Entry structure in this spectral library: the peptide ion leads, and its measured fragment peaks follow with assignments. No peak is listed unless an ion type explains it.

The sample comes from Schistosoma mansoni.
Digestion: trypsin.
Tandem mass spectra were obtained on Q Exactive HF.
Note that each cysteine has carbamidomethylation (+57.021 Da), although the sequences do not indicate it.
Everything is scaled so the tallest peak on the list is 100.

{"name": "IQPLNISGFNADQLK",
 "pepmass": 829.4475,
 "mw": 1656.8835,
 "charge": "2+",
 "mz": [120.080, 129.102, 147.113, 183.149, 200.139, 211.144, 225.123, 228.133, 242.149, 260.196, 325.186, 339.202, 371.227, 388.255, 438.270, 503.281, 574.317, 688.360, 835.428, 892.450, 962.461, 979.482, 1092.564, 1189.583, 1206.607, 1319.686, 1399.723, 1416.742],
 "intensity": [6, 5, 6, 32, 8, 18, 11, 7, 25, 4, 50, 5, 8, 8, 12, 11, 9, 13, 10, 40, 5, 100, 27, 5, 58, 17, 7, 71],
 "annotation": ["immonium F", "y1-H2O", "y1", "int(PL-CO)", "int(LN-CO)", "int(PL)", "b2-NH3", "int(LN)", "b2", "y2", "int(PLN)", "b3", "y3-NH3", "y3", "int(PLNI)", "y4", "y5", "y6", "y7", "y8", "y9-NH3", "y9", "y10", "y11-NH3", "y11", "y12", "y13-NH3", "y13"]}
Assignment confidence: high

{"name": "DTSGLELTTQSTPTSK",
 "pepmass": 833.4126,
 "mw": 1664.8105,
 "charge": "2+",
 "mz": [129.102, 147.113, 171.112, 189.087, 199.071, 217.081, 234.145, 243.134, 286.102, 343.124, 361.135, 387.187, 414.235, 432.244, 446.225, 456.209, 474.220, 515.285, 533.292, 603.262, 620.322, 748.383, 817.388, 849.429, 950.477, 1063.561, 1174.595, 1192.605, 1305.682, 1362.707, 1449.747],
 "intensity": [8, 6, 7, 11, 8, 11, 16, 6, 13, 25, 11, 10, 12, 100, 9, 10, 10, 7, 20, 13, 28, 12, 5, 44, 85, 80, 16, 68, 10, 6, 10],
 "annotation": ["y1-H2O", "y1", "int(GL)", "a2", "b2-H2O", "b2", "y2", "int(LE)", "b3-H2O", "b4-H2O", "b4", "int(SGLE)", "y4-H2O", "y4", "a5", "b5-H2O", "b5", "y5-H2O", "y5", "b6", "y6", "y7", "b8", "y8", "y9", "y10", "y11-H2O", "y11", "y12", "y13", "y14"]}
Assignment confidence: high

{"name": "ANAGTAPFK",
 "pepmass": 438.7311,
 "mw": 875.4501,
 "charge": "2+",
 "mz": [70.066, 84.081, 87.055, 120.080, 129.102, 130.086, 147.112, 158.092, 169.060, 169.096, 186.087, 212.102, 217.133, 230.113, 245.128, 257.123, 294.180, 297.119, 373.222, 391.233, 462.270, 563.318, 602.329, 620.338, 691.377, 788.393],
 "intensity": [14, 13, 5, 3, 13, 11, 20, 11, 21, 3, 47, 9, 11, 3, 15, 5, 14, 5, 5, 100, 22, 15, 7, 41, 37, 5],
 "annotation": ["immonium P", "immonium K-NH3", "immonium N", "immonium F", "y1-H2O", "y1-NH3", "y1", "a2", "b2-NH3", "int(AP)", "b2", "int(AGT-H2O)", "int(PF-CO)", "int(AGT)", "int(PF)", "b3", "y2", "b4-NH3", "y3-H2O", "y3", "y4", "y5", "y6-H2O", "y6", "y7", "y8-NH3"]}
Assignment confidence: high

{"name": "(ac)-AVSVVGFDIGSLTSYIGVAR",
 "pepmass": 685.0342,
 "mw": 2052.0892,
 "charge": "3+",
 "mz": [159.112, 169.097, 175.119, 177.102, 187.108, 201.123, 205.097, 213.123, 229.130, 246.156, 263.102, 282.144, 300.155, 320.124, 345.224, 381.213, 399.222, 402.244, 419.190, 498.292, 515.329, 555.309, 678.392, 765.424, 866.471, 979.556, 1066.591, 1105.599, 1123.607, 1236.692, 1351.721, 1555.806],
 "intensity": [6, 15, 8, 5, 7, 6, 5, 19, 3, 6, 6, 79, 15, 17, 3, 45, 11, 23, 11, 4, 23, 2, 17, 38, 67, 17, 13, 14, 100, 18, 6, 3],
 "annotation": ["int(VS-CO)", "int(VS-H2O)", "y1", "int(GF-CO)", "int(VS)", "int(SL)", "int(GF)", "b2", "y2-NH3", "y2", "int(FD)", "b3-H2O", "b3", "int(GFD)", "y3", "b4-H2O", "b4", "y4", "int(VGFD)", "b5", "y5", "b6", "y6", "y7", "y8", "y9", "y10", "y11-H2O", "y11", "y12", "y13", "y15"]}
Assignment confidence: high